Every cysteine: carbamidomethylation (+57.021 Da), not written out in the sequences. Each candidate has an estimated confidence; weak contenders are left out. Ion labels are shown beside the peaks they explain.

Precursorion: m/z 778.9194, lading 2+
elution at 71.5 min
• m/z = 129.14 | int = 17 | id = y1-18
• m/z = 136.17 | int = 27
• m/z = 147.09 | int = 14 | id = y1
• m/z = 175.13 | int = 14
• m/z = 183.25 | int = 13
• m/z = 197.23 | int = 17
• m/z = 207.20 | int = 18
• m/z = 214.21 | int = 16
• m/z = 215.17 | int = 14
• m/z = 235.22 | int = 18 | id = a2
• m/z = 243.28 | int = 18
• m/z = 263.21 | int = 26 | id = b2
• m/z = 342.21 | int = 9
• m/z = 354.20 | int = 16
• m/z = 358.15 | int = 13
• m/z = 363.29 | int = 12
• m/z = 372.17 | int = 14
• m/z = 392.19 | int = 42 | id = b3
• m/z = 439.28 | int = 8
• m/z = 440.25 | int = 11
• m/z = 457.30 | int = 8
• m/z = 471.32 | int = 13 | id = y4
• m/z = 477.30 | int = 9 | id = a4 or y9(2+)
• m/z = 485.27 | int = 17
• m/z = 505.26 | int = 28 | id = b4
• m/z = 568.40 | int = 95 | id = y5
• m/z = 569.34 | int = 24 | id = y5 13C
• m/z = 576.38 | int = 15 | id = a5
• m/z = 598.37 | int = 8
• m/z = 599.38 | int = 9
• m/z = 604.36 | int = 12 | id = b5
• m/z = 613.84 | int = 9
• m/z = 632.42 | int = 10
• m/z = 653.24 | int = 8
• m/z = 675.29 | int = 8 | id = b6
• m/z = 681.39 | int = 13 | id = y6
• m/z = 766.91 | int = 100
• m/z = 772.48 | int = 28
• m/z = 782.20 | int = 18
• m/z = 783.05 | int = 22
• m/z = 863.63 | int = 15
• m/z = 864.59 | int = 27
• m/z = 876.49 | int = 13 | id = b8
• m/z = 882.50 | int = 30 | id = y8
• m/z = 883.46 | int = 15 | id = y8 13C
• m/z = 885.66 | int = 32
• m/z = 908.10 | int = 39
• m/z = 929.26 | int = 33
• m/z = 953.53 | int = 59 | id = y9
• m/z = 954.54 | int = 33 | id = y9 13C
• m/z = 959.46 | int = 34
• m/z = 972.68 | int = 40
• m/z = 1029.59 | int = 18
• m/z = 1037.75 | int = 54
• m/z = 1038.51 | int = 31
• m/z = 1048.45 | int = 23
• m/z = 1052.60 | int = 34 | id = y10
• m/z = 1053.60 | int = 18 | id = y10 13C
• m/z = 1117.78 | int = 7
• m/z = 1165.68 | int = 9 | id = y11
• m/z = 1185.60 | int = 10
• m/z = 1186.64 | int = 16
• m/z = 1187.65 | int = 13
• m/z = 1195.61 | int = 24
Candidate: FDELVASNLPPNLK (confidence 99%)
PTMs: none; Elemental formula: C71H113N17O22; Calculated monoisotopic mass: 1555.8246 Da; Mass error: -0.2 ppm; Bond coverage: 9 of 13; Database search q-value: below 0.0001; Protein's organism: Mus musculus

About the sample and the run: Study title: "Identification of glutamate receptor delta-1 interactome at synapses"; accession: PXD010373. Sample organism: Mus musculus. Recorded for this sample: strain: Swiss; material: brain synaptic membrane fraction; time: postnatal day 15; extract: immunoprecipitation, on-bead tryptic digest. Digestion protease: trypsin. How were the spectra acquired? On Orbitrap Fusion Lumos, using HCD. Expect fragment mass errors of up to 0.5 m/z.